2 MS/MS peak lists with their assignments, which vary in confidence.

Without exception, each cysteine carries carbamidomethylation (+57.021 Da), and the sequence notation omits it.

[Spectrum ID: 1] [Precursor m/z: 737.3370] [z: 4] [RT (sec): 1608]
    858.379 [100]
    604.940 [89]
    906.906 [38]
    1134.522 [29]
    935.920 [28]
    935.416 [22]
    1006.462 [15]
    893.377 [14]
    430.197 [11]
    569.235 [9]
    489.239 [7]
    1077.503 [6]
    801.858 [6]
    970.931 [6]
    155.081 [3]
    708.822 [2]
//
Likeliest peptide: GPP(ox)GPM(ox)GP(ox)PGLAGPP(ox)GESGREGAP(ox)GAEGSP(ox)GR, probability 10%; or GPPGP(ox)M(ox)GPP(ox)GLAGPP(ox)GESGREGAP(ox)GAEGSP(ox)GR, probability 10%; or GPP(ox)GP(ox)MGP(ox)PGLAGPP(ox)GESGREGAP(ox)GAEGSP(ox)GR, probability 5%; or anything else, probability 75%
Positional isomers that this scan does not fully resolve.
Precursor neutral mass: 2945.319 Da
Assigned peaks, taking the likeliest candidate: {"y18++": 858.379, "y19+++": 604.940, "y19++": 906.906, "b13": 1134.522, "y20++ iso1": 935.920, "y20++": 935.416, "b11": 1006.462, "b10": 893.377, "y9++": 430.197, "b6": 569.235, "y5": 489.239, "b12": 1077.503, "y17++": 801.858, "y21++": 970.931, "b2": 155.081, "y15++": 708.822}

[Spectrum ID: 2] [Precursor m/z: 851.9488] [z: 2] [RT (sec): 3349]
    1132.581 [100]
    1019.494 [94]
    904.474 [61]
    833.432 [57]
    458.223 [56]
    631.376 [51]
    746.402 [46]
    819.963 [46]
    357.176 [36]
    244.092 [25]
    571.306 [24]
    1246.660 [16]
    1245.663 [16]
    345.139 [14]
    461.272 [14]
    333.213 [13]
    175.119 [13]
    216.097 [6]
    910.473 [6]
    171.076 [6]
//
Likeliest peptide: LTNELLDASN(deam)GLGASVK, probability 99%
Formula: C72H123N19O28
Precursor neutral mass: 1701.883 Da
Order not fixed by the main ion series: L1-E4, G11-L12, G13-A14, S15-K17
Assigned peaks: {"y12": 1132.581, "y11": 1019.494, "y10": 904.474, "y9": 833.432, "b4": 458.223, "y7": 631.376, "y8": 746.402, "internal NEL": 357.176, "internal NE": 244.092, "b5": 571.306, "y13 iso1": 1246.660, "y13": 1245.663, "internal TNE": 345.139, "y5": 461.272, "y3": 333.213, "internal TN": 216.097}

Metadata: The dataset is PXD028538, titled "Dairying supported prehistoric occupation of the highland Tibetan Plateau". Paleoproteomic study of ancient dental calculus from 40 individuals at archaeological sites across the interior Tibetan Plateau, spanning the late Neolithic to the Imperial period, to trace the onset of dairy consumption. Individuals were grouped by whether they came from arable or non-arable (high-altitude steppe) regions. Extraction blanks and ancient sheep bone positive controls were processed with each of five extraction batches. Sample details: extract: SP3 protein extraction, tryptic peptides. The proteins were cleaved with trypsin. Acquisition instrument: Q Exactive.